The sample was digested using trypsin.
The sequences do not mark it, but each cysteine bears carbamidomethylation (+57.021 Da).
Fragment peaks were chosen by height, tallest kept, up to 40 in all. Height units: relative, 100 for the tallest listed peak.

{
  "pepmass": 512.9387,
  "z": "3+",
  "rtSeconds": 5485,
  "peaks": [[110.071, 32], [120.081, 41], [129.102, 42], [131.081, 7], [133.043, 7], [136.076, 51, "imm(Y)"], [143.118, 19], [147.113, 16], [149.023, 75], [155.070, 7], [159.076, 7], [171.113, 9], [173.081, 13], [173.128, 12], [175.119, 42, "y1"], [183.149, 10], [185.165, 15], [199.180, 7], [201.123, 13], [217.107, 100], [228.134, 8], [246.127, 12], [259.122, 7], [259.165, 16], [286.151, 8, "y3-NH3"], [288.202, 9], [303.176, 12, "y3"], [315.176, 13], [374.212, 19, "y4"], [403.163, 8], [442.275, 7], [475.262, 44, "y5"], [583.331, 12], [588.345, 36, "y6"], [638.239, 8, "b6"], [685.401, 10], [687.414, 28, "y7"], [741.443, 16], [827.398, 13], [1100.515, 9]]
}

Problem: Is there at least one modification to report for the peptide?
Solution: Nope.

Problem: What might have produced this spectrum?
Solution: YSANSDIVVITAGAR [very high]

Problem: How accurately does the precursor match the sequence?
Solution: The m/z should be 512.9387 in theory, so the error is -0.1 ppm.

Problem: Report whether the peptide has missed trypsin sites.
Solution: There are none.

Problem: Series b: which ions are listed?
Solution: b6.